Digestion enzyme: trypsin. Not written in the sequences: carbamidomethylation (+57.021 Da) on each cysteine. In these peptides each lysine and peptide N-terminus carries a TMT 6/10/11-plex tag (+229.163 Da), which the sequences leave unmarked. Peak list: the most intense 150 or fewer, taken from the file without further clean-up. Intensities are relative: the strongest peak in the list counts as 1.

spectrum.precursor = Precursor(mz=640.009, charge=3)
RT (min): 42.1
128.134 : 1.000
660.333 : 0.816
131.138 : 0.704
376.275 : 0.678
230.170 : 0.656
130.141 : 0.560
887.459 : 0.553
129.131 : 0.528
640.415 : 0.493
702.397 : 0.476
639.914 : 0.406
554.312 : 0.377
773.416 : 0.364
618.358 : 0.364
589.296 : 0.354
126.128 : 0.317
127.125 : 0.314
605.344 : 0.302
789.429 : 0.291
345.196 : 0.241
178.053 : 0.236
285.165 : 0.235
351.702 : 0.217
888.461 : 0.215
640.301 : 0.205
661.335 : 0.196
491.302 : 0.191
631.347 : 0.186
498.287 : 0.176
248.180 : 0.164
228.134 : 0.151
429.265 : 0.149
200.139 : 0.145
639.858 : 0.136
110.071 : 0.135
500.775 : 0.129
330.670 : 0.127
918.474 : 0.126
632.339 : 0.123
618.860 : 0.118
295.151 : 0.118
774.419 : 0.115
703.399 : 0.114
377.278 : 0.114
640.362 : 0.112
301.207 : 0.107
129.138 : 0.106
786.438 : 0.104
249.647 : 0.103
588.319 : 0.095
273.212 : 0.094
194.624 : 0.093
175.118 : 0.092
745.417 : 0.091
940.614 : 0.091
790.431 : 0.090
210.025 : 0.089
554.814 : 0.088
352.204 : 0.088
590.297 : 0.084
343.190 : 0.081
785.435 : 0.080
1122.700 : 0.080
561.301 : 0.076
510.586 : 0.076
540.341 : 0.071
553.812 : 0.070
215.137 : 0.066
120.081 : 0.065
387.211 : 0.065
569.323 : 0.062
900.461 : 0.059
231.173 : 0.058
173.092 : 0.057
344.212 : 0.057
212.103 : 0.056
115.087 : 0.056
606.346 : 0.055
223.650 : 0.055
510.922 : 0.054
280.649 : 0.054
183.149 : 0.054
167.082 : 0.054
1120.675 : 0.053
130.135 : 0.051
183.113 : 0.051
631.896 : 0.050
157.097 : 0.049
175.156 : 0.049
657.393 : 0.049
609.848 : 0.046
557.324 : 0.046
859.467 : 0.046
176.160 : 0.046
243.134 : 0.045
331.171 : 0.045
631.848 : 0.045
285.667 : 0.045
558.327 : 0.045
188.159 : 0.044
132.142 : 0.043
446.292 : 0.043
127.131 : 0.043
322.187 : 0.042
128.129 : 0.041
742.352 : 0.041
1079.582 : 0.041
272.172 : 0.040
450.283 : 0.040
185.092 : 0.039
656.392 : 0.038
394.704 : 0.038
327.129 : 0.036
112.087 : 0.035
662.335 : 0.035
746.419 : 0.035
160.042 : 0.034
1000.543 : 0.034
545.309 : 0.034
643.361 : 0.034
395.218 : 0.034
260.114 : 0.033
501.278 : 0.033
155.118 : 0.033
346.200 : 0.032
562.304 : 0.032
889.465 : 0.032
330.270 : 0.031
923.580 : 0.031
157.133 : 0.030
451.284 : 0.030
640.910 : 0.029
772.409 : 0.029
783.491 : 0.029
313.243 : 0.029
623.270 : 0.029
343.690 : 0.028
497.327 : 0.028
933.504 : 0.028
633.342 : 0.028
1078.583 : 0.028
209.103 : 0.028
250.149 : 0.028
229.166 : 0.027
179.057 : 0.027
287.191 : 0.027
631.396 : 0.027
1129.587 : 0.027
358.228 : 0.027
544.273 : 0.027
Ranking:
* AQCAINIESPNDK (prob. 99%)
Chemical formula: C75[13C]8H138N20[15N]2O27S
Theoretical neutral mass: 1917.0032 Da
Cleavages seen: 12 of 12
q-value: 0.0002
Observed mass: 1917.005 Da
Fragment ions: 126.128 (tag reporter), 127.125 (tag reporter), 127.131 (tag reporter), 128.129 (tag reporter), 128.134 (tag reporter), 129.131 (tag reporter), 129.138 (tag reporter), 130.135 (tag reporter), 130.141 (tag reporter), 131.138 (tag reporter), 132.142 (tag reporter isotope), 157.097 (internal SP-CO), 167.082 (internal SP-H2O), 185.092 (internal SP), 200.139 (internal IN-CO), 212.103 (internal PN), 215.137 (internal IE-CO), 228.134 (internal IN), 230.170 (tag ion), 231.173 (tag ion isotope), 243.134 (internal IE), 273.212 (a1), 301.207 (b1), 327.129 (internal PND), 343.190 (y4-NH3^2), 343.690 (y4-NH3^2 isotope), 351.702 (y4^2), 352.204 (y4^2 isotope), 376.275 (y1), 377.278 (y1 isotope), 395.218 (y5^2), 429.265 (b2), 491.302 (y2), 561.301 (a3), 562.304 (a3 isotope), 588.319 (y3-NH3), 589.296 (b3), 590.297 (b3 isotope), 605.344 (y3), 606.346 (y3 isotope), 632.339 (a4), 633.342 (a4 isotope), 660.333 (b4), 661.335 (b4 isotope), 662.335 (b4 2nd isotope), 702.397 (y4), 703.399 (y4 isotope), 745.417 (a5), 746.419 (a5 isotope), 772.409 (y5-NH3), 773.416 (b5), 774.419 (b5 isotope), 789.429 (y5), 790.431 (y5 isotope), 859.467 (a6), 887.459 (b6), 888.461 (b6 isotope), 889.465 (b6 2nd isotope), 900.461 (y6-H2O), 918.474 (y6), 1000.543 (b7), 1129.587 (b8)